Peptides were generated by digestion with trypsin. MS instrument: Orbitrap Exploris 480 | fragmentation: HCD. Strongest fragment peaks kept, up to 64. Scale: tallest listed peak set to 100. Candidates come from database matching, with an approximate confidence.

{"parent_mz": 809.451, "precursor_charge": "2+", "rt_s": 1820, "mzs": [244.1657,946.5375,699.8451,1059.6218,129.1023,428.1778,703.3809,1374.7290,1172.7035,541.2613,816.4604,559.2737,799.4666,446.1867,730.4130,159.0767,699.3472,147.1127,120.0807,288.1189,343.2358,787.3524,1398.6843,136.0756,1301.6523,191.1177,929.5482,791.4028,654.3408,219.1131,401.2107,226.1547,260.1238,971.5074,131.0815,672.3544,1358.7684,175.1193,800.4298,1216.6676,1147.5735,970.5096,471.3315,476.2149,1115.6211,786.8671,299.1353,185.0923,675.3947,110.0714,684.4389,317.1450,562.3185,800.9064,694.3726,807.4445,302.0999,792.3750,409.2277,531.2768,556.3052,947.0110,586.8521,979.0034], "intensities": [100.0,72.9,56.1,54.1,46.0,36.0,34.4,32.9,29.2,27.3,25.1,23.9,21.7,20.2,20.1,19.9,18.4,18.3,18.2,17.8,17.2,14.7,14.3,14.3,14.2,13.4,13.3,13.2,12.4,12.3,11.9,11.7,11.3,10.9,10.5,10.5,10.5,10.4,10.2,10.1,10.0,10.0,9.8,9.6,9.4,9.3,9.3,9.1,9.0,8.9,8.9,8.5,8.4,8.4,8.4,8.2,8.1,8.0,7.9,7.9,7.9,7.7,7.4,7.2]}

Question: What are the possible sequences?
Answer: SATGELIFDNVKVPK - secure

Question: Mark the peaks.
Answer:
imm F 120.0807
y(1)-H2O 129.1023
a(2) 131.0815
y(1) 147.1127
b(2) 159.0767
y(2)-H2O 226.1547
y(2) 244.1657
b(3) 260.1238
internal TGE 288.1189
b(4)-H2O 299.1353
b(4) 317.1450
y(3) 343.2358
b(5)-H2O 428.1778
b(5) 446.1867
y(4) 471.3315
internal FDNV 476.2149
a(6) 531.2768
b(6)-H2O 541.2613
b(6) 559.2737
y(10)++ 586.8521
b(7)-H2O 654.3408
b(7) 672.3544
y(6) 684.4389
y(13)++ 730.4130
y(7) 799.4666
y(8) 946.5375
y(9) 1059.6218
b(11) 1147.5735
y(10) 1172.7035
y(12) 1358.7684
b(13) 1374.7290

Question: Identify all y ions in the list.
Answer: y1, y2, y3, y4, y6, y7, y8, y9, y10, y12 and y13.

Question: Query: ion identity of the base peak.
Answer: That's y(2) at m/z 244.1657, in other words the last 2 residues (PK), charge 1+.